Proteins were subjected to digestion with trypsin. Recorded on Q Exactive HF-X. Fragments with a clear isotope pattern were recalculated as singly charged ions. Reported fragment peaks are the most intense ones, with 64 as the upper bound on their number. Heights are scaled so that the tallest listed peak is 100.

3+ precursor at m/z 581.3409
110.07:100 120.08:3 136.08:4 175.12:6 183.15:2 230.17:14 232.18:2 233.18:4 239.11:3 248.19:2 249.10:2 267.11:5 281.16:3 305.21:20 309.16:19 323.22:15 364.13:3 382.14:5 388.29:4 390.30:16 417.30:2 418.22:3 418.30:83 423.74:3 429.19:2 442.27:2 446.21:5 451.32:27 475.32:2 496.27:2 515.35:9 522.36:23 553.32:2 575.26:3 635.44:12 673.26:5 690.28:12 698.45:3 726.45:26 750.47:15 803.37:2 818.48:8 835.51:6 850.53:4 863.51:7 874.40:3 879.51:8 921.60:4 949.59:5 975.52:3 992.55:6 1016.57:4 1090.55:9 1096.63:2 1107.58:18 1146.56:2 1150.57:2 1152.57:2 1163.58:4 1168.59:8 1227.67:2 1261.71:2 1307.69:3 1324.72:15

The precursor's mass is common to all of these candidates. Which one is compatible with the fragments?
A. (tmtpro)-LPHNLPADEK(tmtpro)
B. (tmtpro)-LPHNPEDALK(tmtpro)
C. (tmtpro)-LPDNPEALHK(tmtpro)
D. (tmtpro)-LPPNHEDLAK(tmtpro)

Chosen: D ((tmtpro)-LPPNHEDLAK(tmtpro)). Totals of matched b and y ions: 5 for A, 11 for B, 5 for C and 14 for D.

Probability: 99%
Peak labels: 451.32 y1+ +K(tmtpro), 522.36 y2+ +A, 635.44 y3+ +L, 750.47 y4+ +D, 879.51 y5+ +E, 1016.57 y6+ +H, 1227.67 y8+ +PN, 1324.72 y9+ +P, 418.30 b1+ +(tmtpro)-L, 515.35 b2+ +P, 726.45 b4+ +PN, 863.51 b5+ +H, 992.55 b6+ +E, 1107.58 b7+ +D, 1307.69 y9-NH3+, 423.74 b5-NH3++, 975.52 b6-NH3+, 1090.55 b7-NH3+, 390.30 a1+, 698.45 a4+, 835.51 a5+, 239.11 internal-HE-CO, 249.10 internal-HE-H2O, 267.11 internal-HE, 309.16 internal-PPN, 364.13 internal-HED-H2O, 382.14 internal-HED, 446.21 internal-PPNH, 575.26 internal-PPNHE, 690.28 internal-PPNHED, 110.07 imm(H), 305.21 whole tag